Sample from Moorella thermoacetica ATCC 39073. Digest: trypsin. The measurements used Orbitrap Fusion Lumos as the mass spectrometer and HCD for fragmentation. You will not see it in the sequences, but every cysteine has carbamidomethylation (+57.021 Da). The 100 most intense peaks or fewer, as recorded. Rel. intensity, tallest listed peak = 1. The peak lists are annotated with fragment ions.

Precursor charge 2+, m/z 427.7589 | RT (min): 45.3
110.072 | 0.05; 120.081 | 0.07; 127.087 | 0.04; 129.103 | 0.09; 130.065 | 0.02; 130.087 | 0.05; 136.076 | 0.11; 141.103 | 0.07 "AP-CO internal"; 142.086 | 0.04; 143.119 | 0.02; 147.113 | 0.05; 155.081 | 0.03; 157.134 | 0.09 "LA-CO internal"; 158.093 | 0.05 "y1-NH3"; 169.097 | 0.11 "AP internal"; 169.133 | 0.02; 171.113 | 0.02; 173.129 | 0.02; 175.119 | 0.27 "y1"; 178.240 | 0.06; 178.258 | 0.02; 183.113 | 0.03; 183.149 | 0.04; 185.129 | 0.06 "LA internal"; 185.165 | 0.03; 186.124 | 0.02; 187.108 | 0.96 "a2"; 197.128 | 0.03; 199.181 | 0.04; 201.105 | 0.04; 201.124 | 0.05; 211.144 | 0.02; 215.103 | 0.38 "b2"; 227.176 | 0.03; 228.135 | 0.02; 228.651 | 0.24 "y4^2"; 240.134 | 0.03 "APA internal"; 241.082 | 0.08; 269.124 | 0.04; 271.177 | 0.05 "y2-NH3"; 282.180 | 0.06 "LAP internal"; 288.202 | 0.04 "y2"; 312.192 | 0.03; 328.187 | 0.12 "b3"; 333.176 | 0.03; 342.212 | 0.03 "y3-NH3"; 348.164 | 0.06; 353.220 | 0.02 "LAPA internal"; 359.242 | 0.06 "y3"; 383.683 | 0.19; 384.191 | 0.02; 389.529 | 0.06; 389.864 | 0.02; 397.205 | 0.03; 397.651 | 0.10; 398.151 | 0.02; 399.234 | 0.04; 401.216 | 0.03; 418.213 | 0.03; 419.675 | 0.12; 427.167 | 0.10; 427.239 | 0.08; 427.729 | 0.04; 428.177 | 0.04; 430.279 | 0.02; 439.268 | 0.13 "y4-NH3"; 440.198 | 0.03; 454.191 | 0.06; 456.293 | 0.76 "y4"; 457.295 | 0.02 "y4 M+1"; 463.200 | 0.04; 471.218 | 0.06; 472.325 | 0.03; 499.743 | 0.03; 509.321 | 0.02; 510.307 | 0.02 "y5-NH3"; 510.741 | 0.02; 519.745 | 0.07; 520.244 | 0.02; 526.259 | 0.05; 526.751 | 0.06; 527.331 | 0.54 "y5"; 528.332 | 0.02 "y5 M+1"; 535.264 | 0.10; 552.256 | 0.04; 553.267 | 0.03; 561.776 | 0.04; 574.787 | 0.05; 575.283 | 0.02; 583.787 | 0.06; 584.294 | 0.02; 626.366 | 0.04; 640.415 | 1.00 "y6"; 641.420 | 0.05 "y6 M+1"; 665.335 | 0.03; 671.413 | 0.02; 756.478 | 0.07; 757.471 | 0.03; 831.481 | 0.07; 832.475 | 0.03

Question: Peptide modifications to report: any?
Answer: No.

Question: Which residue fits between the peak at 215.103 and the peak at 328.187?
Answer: A gap of 113.084 fits leucine or isoleucine (L/I), residue mass 113.084.

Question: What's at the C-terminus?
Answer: Arginine, R.

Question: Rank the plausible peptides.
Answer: DVLAPALR - confident